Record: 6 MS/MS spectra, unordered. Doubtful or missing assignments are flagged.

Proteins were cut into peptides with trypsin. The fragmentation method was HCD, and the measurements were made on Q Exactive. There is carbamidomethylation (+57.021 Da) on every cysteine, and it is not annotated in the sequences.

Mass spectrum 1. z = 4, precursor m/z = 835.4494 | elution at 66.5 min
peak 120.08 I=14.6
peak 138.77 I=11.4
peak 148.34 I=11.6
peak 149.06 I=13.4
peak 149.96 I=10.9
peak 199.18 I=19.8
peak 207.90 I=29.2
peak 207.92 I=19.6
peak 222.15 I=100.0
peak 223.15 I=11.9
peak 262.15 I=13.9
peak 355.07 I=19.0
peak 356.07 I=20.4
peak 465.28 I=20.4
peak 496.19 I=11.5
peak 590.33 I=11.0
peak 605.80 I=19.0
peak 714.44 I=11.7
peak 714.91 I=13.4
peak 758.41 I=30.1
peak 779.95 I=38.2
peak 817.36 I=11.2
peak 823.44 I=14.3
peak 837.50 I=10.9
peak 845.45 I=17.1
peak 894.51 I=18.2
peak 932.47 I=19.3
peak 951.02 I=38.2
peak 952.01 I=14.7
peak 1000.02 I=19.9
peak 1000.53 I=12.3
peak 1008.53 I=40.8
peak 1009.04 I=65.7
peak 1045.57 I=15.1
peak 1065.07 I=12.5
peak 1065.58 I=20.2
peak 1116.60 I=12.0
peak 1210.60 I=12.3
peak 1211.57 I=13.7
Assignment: not identified

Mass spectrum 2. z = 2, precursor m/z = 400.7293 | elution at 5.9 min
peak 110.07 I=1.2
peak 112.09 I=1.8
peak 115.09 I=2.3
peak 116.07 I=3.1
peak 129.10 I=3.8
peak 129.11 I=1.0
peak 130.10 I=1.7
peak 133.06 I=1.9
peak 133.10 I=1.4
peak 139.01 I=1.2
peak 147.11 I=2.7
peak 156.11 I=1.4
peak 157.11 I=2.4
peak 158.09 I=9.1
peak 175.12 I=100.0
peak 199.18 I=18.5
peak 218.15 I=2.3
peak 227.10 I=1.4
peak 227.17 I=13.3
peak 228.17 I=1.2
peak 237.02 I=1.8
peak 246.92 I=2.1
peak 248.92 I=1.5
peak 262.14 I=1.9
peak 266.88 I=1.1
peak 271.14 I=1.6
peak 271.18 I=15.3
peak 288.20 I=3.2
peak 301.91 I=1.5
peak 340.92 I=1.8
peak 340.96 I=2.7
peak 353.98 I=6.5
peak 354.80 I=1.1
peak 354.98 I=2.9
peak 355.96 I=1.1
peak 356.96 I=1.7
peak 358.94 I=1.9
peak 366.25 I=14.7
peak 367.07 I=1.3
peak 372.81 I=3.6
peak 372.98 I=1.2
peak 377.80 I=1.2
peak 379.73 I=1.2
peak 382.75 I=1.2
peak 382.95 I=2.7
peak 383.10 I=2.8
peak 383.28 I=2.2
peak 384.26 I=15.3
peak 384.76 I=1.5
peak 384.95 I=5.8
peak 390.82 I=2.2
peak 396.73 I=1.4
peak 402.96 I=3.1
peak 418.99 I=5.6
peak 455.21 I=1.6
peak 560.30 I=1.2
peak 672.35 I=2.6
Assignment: unknown

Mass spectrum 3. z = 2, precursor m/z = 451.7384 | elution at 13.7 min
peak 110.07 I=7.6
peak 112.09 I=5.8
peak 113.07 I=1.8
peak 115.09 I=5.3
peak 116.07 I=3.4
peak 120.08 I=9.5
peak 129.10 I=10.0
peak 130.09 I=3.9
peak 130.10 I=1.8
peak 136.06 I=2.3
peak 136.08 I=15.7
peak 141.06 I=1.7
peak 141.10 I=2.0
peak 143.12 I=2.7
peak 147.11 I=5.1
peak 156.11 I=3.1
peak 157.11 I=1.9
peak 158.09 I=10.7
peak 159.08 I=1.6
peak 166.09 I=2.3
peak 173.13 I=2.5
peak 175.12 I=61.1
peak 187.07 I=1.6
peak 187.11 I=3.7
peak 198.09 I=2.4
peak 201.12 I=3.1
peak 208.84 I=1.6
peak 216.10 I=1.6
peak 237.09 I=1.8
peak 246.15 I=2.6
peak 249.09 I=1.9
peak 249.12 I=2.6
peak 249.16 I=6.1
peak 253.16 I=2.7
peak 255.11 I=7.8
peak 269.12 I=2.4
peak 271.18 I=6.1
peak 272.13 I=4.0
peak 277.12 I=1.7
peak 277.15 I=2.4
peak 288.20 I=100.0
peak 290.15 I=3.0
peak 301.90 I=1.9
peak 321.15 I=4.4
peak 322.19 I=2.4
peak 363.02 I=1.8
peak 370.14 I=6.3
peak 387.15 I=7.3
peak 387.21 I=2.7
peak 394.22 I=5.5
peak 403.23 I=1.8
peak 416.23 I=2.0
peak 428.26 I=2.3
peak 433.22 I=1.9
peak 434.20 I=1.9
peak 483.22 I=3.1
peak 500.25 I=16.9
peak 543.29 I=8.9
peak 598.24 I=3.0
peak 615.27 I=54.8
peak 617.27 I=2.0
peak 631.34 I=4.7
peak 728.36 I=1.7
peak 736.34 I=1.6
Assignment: DRDIDIR - fair, 75%
Peak annotations: 112.09: immonium R-17 | 157.11: y1-18 | 158.09: y1-17 | 175.12: y1 | 255.11: b2-17 | 271.18: y2-17 | 272.13: b2 | 288.20: y2 | 370.14: b3-17 | 394.22: y6^2 | 403.23: y3 | 483.22: b4-17 | 500.25: b4 | 598.24: b5-17 | 615.27: b5 | 631.34: y5 | 728.36: b6

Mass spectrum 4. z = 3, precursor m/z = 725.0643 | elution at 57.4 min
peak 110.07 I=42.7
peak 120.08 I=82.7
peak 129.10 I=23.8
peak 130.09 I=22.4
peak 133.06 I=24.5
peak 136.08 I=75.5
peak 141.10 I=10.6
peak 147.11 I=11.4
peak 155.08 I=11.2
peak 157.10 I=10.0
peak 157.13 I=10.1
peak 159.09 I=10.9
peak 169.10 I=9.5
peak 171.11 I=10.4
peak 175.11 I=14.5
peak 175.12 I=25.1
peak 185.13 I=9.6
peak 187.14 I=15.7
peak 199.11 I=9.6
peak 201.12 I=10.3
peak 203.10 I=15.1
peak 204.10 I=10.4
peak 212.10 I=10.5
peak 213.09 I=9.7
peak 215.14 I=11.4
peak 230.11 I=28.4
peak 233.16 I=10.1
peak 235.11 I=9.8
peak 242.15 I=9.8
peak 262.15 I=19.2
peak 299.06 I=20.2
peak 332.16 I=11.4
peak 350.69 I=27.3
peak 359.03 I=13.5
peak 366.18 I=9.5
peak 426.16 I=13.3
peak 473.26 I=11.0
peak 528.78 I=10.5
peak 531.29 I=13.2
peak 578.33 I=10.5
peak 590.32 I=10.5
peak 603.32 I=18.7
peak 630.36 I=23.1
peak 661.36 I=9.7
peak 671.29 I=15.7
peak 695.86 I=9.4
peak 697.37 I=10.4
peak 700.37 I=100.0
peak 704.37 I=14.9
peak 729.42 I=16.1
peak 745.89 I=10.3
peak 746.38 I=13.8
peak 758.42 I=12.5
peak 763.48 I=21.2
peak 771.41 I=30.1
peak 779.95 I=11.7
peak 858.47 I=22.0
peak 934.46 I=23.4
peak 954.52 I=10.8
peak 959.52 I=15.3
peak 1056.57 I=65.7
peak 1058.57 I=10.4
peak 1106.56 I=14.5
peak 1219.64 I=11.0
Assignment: TTFIQLHLLTAYAPSNLNR - good, 90%
Modified residues: none; Explained intensity: 46%; Backbone bonds with an ion: 8 of 18; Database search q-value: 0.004
Peak annotations: 110.07: immonium H | 120.08: immonium F | 136.08: immonium Y | 141.10: internal-AP-28 | 169.10: internal-AP | 175.11: a2 | 175.12: y1 | 187.14: internal-LT-28 | 203.10: b2 | 215.14: internal-LT | 235.11: internal-AY | 242.15: internal-IQ | 332.16: b3-18 | 350.69: y6^2 | 603.32: y5 | 700.37: y6 | 771.41: y7 | 934.46: y8 | 1106.56: y10 | 1219.64: y11

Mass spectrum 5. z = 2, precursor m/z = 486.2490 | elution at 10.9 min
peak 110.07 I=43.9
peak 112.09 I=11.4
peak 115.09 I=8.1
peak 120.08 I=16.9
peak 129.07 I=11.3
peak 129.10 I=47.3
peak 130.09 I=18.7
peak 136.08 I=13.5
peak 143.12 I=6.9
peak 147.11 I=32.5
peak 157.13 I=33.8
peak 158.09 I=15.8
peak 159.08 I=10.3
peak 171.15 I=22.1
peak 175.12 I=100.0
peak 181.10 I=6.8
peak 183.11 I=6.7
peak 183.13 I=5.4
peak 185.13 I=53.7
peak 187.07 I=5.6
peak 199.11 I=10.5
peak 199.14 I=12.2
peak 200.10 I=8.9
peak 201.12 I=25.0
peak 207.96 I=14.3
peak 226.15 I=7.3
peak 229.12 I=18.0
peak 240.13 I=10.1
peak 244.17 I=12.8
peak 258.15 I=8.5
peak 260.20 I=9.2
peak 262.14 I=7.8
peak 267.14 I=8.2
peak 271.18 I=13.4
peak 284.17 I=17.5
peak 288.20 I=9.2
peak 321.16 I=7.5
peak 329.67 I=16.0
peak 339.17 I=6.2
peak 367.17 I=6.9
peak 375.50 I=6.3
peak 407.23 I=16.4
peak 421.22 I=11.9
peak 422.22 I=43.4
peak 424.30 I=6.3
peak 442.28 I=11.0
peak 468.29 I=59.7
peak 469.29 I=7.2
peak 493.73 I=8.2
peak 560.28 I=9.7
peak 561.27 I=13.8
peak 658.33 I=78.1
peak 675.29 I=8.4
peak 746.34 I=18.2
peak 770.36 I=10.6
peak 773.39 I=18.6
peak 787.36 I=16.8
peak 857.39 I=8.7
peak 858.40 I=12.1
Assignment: LAEPNSNAR - good, 85%
Modified residues: none; Explained intensity: 34%; Backbone bonds with an ion: 5 of 8; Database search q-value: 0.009
Peak annotations: 112.09: immonium R-17 | 157.13: a2 | 158.09: y1-17 | 175.12: y1 | 185.13: b2 | 321.16: y6-17^2 | 329.67: y6^2 | 561.27: y5 | 658.33: y6 | 787.36: y7 | 858.40: y8

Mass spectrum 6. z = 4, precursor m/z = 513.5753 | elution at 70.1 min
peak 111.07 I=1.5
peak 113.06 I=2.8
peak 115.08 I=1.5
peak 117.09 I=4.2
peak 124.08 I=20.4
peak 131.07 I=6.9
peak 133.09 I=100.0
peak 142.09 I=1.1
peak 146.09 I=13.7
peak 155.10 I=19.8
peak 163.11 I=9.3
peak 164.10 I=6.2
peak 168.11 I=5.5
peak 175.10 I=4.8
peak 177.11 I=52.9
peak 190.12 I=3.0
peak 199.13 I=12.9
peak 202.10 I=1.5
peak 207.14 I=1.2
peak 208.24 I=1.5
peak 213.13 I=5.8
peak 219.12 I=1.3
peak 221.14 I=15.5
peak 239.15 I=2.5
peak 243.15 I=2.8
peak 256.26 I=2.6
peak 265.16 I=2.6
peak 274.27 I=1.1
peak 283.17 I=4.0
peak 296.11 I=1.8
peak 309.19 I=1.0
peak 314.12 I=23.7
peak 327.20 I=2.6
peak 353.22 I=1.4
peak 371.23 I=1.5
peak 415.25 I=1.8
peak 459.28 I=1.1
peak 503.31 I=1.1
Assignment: not identified